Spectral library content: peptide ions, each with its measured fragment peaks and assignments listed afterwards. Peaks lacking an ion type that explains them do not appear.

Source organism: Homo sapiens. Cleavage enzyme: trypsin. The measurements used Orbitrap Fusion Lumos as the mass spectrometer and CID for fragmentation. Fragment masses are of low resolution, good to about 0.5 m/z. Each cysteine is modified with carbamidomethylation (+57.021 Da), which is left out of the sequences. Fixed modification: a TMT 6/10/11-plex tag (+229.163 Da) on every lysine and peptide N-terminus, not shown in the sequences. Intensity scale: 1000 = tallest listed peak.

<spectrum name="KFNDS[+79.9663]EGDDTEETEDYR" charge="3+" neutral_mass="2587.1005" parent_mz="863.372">
<mz>338.21 424.85 482.44 517.00 581.51 587.46 610.04 658.94 667.57 683.19 716.45 725.04 734.46 773.77 812.25 839.61 848.59 904.23 941.24 953.32 963.44 1019.63 1042.35 1043.38 1068.35 1077.23 1117.33 1126.36 1157.38 1329.44 1330.39 1458.56 1459.62 1625.63</mz>
<intensity>404 26 354 132 138 22 22 45 237 58 162 291 22 91 47 108 24 44 29 27 45 51 130 56 296 1000 90 438 91 36 29 29 23 31</intensity>
<ion>"y2" "b3 2+" "b4 2+" "b5-H3PO4 2+" "b6-H3PO4 2+" "b1" "b7-H3PO4 2+" "b7 2+" "b8-H3PO4 2+" "y5" "b8 2+ or b2-H2O" "b9-H3PO4 2+" "b2" "b9 2+" "y6" "b11-H3PO4 2+" "b3" "b12-H3PO4 2+" "y7" "b12 2+" "b4" "b14-H3PO4 2+" "y8" "y8 iso1" "b14 2+" "b15-H3PO4 2+" "b15-H2O 2+ or b15-NH3 2+" "b15 2+" "y9" "y11" "y11 iso1" "y12" "y12 iso1" "y13"</ion>
</spectrum>
Confidence: confident, 99%